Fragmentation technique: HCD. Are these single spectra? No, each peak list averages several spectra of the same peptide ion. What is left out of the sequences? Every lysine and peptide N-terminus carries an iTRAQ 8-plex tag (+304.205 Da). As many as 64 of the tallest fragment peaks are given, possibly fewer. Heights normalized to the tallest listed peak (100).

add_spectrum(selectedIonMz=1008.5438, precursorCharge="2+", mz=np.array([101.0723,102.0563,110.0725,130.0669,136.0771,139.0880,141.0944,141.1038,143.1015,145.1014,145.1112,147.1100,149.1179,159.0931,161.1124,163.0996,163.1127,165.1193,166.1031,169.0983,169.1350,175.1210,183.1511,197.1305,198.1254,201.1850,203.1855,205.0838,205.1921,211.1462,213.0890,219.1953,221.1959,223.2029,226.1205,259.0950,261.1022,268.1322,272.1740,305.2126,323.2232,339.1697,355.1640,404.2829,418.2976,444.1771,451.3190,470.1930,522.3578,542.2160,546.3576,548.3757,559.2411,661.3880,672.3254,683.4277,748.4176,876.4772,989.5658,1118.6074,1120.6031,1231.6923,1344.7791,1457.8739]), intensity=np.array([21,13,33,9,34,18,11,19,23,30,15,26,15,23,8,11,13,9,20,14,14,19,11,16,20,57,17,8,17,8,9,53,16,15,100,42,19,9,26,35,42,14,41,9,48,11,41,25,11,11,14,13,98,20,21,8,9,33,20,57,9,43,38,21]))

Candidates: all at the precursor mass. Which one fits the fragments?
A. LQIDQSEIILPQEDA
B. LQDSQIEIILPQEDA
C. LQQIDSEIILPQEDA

Candidate B. Matched b and y ions stand at 10 for A, 13 for B and 10 for C.

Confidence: 0.99
Fragment ions: 101.07 = imm. Q, 102.06 = imm. E, 205.08 = y2+, 305.21 = intact tag, 355.16 = int. PQE, 418.30 = b1+, 444.18 = y4-H2O+, 470.19 = int. PQED, 542.22 = y5-NH3+, 546.36 = b2+, 559.24 = y5+, 661.39 = b3+, 672.33 = y6+, 748.42 = b4+, 876.48 = b5+, 989.57 = b6+, 1118.61 = b7+, 1231.69 = b8+, 1344.78 = b9+, 1457.87 = b10+